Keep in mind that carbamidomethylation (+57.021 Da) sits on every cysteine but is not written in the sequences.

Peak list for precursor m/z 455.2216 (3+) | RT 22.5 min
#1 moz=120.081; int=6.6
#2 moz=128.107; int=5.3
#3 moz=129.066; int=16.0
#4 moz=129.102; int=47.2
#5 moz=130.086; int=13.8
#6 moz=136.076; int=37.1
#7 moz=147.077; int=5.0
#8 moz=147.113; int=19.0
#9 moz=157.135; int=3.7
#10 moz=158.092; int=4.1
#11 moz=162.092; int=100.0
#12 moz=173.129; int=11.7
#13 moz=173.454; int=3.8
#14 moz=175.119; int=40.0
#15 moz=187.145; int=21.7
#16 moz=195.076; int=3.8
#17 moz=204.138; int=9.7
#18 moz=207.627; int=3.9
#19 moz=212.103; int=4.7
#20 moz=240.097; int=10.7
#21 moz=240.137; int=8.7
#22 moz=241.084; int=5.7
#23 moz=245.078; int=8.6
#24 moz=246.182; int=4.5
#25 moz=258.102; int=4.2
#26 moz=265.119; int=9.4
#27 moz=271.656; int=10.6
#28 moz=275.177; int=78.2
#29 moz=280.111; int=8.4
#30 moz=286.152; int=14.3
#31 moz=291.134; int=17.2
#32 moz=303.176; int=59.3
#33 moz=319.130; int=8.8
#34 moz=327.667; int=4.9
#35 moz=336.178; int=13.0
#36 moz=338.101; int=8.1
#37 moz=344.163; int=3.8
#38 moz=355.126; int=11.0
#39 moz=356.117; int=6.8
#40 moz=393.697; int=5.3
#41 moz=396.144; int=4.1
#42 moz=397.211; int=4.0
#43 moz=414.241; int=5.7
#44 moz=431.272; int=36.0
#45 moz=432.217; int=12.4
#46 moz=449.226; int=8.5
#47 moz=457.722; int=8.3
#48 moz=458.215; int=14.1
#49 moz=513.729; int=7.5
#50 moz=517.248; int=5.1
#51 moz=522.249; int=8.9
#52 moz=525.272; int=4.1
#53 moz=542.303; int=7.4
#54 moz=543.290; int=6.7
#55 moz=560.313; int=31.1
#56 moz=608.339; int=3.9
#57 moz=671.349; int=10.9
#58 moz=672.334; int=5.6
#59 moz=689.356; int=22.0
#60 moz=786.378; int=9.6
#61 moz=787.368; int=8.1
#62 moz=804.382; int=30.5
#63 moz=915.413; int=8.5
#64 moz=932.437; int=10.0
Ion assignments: 175.12 y1 | 431.27 y3 | 560.31 y4 | 689.36 y5 | 804.38 y6 | 932.44 y7 | 303.18 b2 | 432.22 b3 | 158.09 y1-NH3 | 286.15 y2-NH3 | 414.24 y3-NH3 | 207.63 y3-NH3++ | 542.30 y4-H2O | 543.29 y4-NH3 | 271.66 y4-H2O++ | 671.35 y5-H2O | 672.33 y5-NH3 | 336.18 y5-H2O++ | 786.38 y6-H2O | 787.37 y6-NH3 | 393.70 y6-H2O++ | 915.41 y7-NH3 | 457.72 y7-H2O++ | 458.22 y7-NH3++ | 522.25 y8-H2O++ | 275.18 a2 | 245.08 int(DE) | 136.08 Imm-Y
Plausible peptides:
1. [Delta:H(2)C(2)]-IYEQDEEKQR (confidence 90%)
Mods: an acetaldehyde adduct on the N-terminus
Theoretical neutral mass: 1362.6416 Da
Error: +1.0 ppm
Source protein: Glyoxalase domain-containing protein 4 (Glod4, Q9CPV4)
Species: Mus musculus
Neutral mass: 1362.643 Da

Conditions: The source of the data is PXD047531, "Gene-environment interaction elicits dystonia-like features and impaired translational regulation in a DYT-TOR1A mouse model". The analysed material came from Mus musculus. Conditions of this sample: material: cerebral cortex; treatment: naive (no nerve injury); fraction: 5. The digesting enzyme was trypsin. Fragment spectra were generated by HCD and measured on Orbitrap Fusion.